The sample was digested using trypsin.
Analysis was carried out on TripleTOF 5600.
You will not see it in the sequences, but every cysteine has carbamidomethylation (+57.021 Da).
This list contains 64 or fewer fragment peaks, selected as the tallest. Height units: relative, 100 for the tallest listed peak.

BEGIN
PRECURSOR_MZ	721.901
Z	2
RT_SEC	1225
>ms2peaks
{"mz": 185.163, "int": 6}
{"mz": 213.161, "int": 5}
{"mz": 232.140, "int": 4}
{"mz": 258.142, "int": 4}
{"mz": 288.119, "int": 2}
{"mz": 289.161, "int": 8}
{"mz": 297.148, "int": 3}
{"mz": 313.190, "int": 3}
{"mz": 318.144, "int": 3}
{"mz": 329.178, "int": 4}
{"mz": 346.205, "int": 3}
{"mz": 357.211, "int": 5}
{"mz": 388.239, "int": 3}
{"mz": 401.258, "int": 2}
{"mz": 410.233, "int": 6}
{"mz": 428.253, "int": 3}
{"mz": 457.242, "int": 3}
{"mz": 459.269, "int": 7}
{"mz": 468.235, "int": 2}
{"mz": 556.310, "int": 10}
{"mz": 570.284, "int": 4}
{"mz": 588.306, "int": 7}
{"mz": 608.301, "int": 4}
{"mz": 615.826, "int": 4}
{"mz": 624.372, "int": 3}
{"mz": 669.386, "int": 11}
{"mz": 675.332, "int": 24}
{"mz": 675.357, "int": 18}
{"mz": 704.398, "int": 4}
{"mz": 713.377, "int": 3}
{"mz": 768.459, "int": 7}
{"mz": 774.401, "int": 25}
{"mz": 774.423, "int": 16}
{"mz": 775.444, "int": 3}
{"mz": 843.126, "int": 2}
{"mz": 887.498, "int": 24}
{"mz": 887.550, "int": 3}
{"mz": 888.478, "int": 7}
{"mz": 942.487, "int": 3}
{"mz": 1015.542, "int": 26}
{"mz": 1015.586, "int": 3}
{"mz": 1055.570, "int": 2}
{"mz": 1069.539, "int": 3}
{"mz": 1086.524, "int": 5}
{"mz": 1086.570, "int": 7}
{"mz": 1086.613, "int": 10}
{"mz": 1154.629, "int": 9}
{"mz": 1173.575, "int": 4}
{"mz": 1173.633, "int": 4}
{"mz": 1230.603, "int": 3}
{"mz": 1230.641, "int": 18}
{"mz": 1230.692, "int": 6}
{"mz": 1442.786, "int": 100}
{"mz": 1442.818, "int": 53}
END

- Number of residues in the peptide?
  15 residues.

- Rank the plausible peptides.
  VLGSAQLVSEAVGGR
Match probability: 0.99
Alternatives: none

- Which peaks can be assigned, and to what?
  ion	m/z
parent	1442.79
y10	1015.54
y8	774.40
y7	675.33
y9	887.50
y13	1230.64
b7	669.39
b6	556.31
b12	1154.63
y3	289.16
y11	1086.57
y6	588.31
y5	459.27
b8	768.46
a2	185.16
b5-H2O	410.23
b2	213.16
b4	357.21
y2	232.14
y13++	615.83
y12	1173.63
parent-NH3++	713.38
b5	428.25
int SEA	288.12
b11	1055.57

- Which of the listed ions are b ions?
  b2, b4, b5, b6, b7, b8, b11 and b12.

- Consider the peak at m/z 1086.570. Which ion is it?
  The peak at m/z 1086.570 is assigned to y11, which represents the last 11 residues (AQLVSEAVGGR), charge 1+.

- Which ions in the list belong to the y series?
  y2, y3, y5, y6, y7, y8, y9, y10, y11, y12 and y13.

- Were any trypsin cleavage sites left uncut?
  Missed sites: 0.